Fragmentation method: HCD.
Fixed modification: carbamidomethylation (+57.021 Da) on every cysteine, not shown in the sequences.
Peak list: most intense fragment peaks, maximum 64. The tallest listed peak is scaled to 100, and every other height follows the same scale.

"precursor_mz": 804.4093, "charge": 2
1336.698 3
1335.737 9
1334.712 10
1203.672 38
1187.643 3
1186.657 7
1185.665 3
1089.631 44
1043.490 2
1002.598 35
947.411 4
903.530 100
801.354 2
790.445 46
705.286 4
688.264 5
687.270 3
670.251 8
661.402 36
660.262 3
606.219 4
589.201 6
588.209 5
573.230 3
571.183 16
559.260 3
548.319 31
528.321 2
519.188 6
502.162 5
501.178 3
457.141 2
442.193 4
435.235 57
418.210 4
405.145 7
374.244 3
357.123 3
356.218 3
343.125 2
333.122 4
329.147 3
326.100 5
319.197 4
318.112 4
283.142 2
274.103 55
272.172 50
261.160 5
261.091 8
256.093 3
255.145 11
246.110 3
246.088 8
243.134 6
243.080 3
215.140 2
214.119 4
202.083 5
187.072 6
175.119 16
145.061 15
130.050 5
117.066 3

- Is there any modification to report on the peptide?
  Negative.

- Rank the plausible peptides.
  SGEMNSVLEILYPR, secure, 99%

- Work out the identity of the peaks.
  175.119 is y1, 272.172 is y2, 435.235 is y3, 548.319 is y4, 661.402 is y5, 790.445 is y6, 903.530 is y7, 1002.598 is y8, 1089.631 is y9, 1203.672 is y10, 1334.712 is y11, 145.061 is b2, 274.103 is b3, 405.145 is b4, 519.188 is b5, 606.219 is b6, 705.286 is b7, 947.411 is b9, 255.145 is y2-NH3, 418.210 is y3-NH3, 1185.665 is y10-H2O, 1186.657 is y10-NH3, 256.093 is b3-H2O, 501.178 is b5-H2O, 502.162 is b5-NH3, 588.209 is b6-H2O, 687.270 is b7-H2O, 688.264 is b7-NH3, 117.066 is a2, 246.110 is a3, 187.072 is int. GE, 202.083 is int. NS, 215.140 is int. LE-CO, 243.080 is int. EM-H2O, 243.134 is int. LE, 246.088 is int. MN, 261.091 is int. EM, 318.112 is int. GEM, 333.122 is int. MNS, 356.218 is int. LEI

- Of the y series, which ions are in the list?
  y1, y2, y3, y4, y5, y6, y7, y8, y9, y10 and y11.

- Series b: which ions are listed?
  b2, b3, b4, b5, b6, b7 and b9.

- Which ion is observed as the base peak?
  m/z 903.530, ion y7, the last 7 residues (LEILYPR), charge 1+.

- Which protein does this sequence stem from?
  Cartilage acidic protein 1 (CRTAC1, Q9NQ79), residues 519 to 532.